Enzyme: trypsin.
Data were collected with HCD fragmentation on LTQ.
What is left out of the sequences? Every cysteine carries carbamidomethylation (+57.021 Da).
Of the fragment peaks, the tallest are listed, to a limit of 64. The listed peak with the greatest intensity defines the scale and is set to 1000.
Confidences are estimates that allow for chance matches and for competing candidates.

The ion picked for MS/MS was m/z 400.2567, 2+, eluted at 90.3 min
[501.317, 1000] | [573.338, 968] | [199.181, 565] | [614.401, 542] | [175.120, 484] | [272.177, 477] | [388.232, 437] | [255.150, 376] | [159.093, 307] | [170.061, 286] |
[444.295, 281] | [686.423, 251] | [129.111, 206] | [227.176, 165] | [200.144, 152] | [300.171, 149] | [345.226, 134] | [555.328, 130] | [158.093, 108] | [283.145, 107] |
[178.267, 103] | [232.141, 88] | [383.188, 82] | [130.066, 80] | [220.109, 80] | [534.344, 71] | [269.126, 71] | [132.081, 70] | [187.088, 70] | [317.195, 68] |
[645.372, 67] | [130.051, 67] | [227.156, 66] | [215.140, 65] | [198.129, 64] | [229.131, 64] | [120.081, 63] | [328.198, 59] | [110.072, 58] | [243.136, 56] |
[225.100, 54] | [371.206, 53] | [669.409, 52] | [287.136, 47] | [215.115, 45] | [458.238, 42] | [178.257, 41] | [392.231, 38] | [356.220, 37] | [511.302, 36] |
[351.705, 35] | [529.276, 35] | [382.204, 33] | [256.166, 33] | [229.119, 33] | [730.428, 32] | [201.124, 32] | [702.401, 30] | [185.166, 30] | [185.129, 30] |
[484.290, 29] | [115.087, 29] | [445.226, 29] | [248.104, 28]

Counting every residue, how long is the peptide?
Number of residues: 7.

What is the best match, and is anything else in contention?
LLEVIGR (prob. 99%)

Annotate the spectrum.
{"y1": 175.120, "y2": 232.141, "y3": 345.226, "y4": 444.295, "y5": 573.338, "y6": 686.423, "b2": 227.176, "b3": 356.220, "y1-NH3": 158.093, "y2-NH3": 215.115, "y3-NH3": 328.198, "y5-H2O": 555.328, "a2": 199.181}
Further peaks fit a co-eluting peptide: WLIAAAR [z=2] - b2 300.171, y3 317.195, y4 388.232, y5 501.317, y6 614.401